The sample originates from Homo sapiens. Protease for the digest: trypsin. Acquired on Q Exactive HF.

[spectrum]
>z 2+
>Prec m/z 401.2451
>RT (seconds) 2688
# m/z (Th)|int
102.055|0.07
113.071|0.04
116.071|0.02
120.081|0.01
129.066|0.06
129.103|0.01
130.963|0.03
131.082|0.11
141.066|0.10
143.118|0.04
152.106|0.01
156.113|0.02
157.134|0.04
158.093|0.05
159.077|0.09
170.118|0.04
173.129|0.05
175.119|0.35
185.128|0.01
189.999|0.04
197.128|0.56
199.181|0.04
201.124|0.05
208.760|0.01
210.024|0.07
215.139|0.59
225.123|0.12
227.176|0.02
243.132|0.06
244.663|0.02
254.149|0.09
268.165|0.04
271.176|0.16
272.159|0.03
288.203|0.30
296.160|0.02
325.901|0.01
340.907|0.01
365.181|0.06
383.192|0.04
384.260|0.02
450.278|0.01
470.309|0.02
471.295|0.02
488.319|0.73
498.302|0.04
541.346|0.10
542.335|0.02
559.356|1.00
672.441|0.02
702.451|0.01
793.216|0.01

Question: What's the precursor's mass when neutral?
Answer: 800.476 Da, which is the difference m/z − 1.00728 multiplied by 2.

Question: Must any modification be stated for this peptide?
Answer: No modification to report.

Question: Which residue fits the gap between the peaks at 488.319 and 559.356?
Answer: The separation is 71.037, consistent with alanine (A) at residue mass 71.037.

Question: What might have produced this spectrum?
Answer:
1. ELASLLR - 0.98

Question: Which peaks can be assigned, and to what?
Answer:
102.055: a1+
131.082: internal AS-CO
141.066: internal AS-H2O
157.134: internal LA-CO
158.093: y1-NH3+
159.077: internal AS
173.129: internal SL-CO
175.119: y1+
185.128: internal LA
199.181: internal LL-CO
201.124: internal SL
215.139: a2+
225.123: b2-H2O+
227.176: internal LL
243.132: b2+
244.663: y4++
254.149: internal LAS-H2O
271.176: y2-NH3+
272.159: internal LAS
288.203: y2+
296.160: b3-H2O+
383.192: b4-H2O+
384.260: y3-NH3+
470.309: y4-H2O+
471.295: y4-NH3+
488.319: y4+
541.346: y5-H2O+
559.356: y5+
672.441: y6+

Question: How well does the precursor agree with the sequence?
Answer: Against the calculated m/z of 401.2451, the error is +0.1 ppm.

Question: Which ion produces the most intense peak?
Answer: The annotation at m/z 559.356 is y5+, which stands for the last 5 residues (ASLLR), charge 1+.

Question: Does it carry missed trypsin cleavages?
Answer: Zero missed sites.